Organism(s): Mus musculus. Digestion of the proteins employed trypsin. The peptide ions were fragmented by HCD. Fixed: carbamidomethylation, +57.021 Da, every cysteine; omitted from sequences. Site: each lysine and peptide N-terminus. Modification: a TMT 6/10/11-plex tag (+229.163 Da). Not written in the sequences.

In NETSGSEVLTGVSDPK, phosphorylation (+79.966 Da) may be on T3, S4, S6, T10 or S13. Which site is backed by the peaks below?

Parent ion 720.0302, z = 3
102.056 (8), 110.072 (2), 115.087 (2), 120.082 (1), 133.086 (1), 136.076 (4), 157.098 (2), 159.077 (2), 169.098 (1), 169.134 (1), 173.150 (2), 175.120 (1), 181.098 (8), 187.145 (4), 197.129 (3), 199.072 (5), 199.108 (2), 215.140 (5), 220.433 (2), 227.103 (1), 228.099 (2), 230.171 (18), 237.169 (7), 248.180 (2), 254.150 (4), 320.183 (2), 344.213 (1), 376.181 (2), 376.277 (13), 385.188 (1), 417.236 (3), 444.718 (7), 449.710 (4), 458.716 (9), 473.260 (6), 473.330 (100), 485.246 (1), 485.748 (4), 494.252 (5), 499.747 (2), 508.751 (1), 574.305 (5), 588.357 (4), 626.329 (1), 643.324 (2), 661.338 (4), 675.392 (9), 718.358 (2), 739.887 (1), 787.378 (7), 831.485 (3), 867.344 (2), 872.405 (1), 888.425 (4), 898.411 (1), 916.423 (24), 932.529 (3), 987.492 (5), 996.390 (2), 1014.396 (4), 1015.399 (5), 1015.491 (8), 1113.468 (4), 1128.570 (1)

The site is S6: NETSGS[Phospho]EVLTGVSDPK. Supporting ion data: b4 at 661.338 and b5 at 718.358. Fit: S6, not S4. b3 at 574.305, b4 at 661.338 and b5 at 718.358: consistent with S6, not with T3. A fit to y7 at 932.529, b7 at 1014.396 and b8 at 1113.468 is obtained with S6 and not with T10.

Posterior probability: 0.95
Peak annotations: y2 = 473.330, b7-H3PO4 = 916.423, cleaved tag = 230.171, y1 = 376.277, y4 = 675.392, b8-H3PO4 = 1015.491, imm E = 102.056, y2 2+ = 237.169, b6-H3PO4 = 787.378, b2 = 473.260, internal LT = 215.140, b3 = 574.305, y3 = 588.357, b8 = 1113.468, b4 = 661.338, b7 = 1014.396, internal LT-CO = 187.145, internal LT-H2O = 197.129, y7 = 932.529, y6 = 831.485, internal TG = 159.077, b4-H2O = 643.324, b7-H2O = 996.390, internal GV = 157.098, b5 = 718.358, b6-H2O = 867.344, b1 = 344.213, b9-H3PO4 = 1128.570